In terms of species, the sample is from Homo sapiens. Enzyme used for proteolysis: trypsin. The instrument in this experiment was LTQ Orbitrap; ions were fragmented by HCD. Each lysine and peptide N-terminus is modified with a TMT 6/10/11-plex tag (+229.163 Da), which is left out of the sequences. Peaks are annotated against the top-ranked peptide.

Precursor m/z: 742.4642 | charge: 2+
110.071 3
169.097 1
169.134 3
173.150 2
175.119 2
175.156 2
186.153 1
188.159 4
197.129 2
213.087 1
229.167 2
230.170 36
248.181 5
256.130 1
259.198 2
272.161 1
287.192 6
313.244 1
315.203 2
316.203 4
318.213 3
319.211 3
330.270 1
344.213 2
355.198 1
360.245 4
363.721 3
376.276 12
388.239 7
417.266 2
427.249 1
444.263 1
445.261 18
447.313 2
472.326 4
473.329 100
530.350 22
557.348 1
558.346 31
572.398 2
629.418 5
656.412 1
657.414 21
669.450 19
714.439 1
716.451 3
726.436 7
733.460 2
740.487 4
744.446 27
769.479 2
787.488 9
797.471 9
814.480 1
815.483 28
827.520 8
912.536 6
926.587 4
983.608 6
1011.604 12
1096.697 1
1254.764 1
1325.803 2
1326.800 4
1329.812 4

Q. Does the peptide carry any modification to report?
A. No modification to report.

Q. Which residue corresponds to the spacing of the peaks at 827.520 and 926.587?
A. Subtraction gives 99.067, which matches the residue mass of valine (V) (99.068).

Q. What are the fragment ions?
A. int(AP) (169.097); int(PV-CO) (169.134); int(PV) (197.129); tag ion (230.170); int(SAP) (256.130); a1 (259.198); int(TGI) (272.161); b1 (287.192); int(VSAP) (355.198); a2 (360.245); y1 (376.276); b2 (388.239); a3 (417.266); b3-H2O (427.249); b3 (445.261); y2 (473.329); a4 (530.350); b4 (558.346); y3 (572.398); a5 (629.418); b5 (657.414); y4 (669.450); a6 (716.451); b6-H2O (726.436); parent-H2O++ (733.460); y5 (740.487); b6 (744.446); a7 (787.488); b7-H2O (797.471); b7 (815.483); y6 (827.520); b8 (912.536); y7 (926.587); a9 (983.608); b9 (1011.604); y9 (1096.697)

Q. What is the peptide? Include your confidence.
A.
  GTGIVSAPVPK	99%

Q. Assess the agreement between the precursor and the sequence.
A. From the calculated m/z, 742.4661, an error of -2.5 ppm follows.

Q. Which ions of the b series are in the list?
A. b1, b2, b3, b4, b5, b6, b7, b8 and b9.

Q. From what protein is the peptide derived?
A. Small ribosomal subunit protein uS5 (RPS2, P15880), residues 201 to 211.

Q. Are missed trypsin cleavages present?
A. No site was missed.